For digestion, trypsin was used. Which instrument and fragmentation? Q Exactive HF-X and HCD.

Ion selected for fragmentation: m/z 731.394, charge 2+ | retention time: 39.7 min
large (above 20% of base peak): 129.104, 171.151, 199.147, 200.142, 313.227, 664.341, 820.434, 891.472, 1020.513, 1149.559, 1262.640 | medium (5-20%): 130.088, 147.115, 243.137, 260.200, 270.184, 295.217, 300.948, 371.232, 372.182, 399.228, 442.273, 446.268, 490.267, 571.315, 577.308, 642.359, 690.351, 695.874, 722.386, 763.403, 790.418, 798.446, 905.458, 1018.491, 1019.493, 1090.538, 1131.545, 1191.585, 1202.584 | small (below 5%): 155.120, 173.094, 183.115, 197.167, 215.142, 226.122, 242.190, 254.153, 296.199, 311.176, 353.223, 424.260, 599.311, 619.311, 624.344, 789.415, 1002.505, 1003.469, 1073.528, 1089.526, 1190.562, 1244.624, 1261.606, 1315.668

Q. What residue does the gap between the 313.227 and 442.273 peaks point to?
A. The observed gap, 129.046, agrees with the residue mass of glutamate (E), 129.043.

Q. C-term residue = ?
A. The residue is lysine (K).

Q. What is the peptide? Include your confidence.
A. AKLEEAGVSMGEIK (confident)

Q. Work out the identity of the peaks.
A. y_1-H2O at 129.104, y_1-NH3 at 130.088, y_1 at 147.115, b_2-NH3 at 183.115, b_2 at 200.142, int. LE-CO at 215.142, y_2-H2O at 242.190, int. LE at 243.137, y_2 at 260.200, b_3-H2O at 295.217, b_3-NH3 at 296.199, b_3 at 313.227, y_3-H2O at 371.232, int. LEE at 372.182, b_4-H2O at 424.260, b_4 at 442.273, y_4 at 446.268, b_5 at 571.315, y_5 at 577.308, b_6-H2O at 624.344, b_6 at 642.359, y_6 at 664.341, y_13^2 at 695.874, precursor-H2O^2 at 722.386, y_7 at 763.403, b_8 at 798.446, y_8 at 820.434, y_9 at 891.472, y_10-H2O at 1002.505, y_10 at 1020.513, y_11-H2O at 1131.545, y_11 at 1149.559, b_12 at 1202.584, y_12-H2O at 1244.624, y_12 at 1262.640, b_13 at 1315.668
Likely interfering peptide: VVATANDVAESVER (2+), giving b_2 at 199.147, b_3 at 270.184, y_4 at 490.267, y_5 at 619.311, y_6 at 690.351, y_7 at 789.415, y_9 at 1018.491, y_10 at 1089.526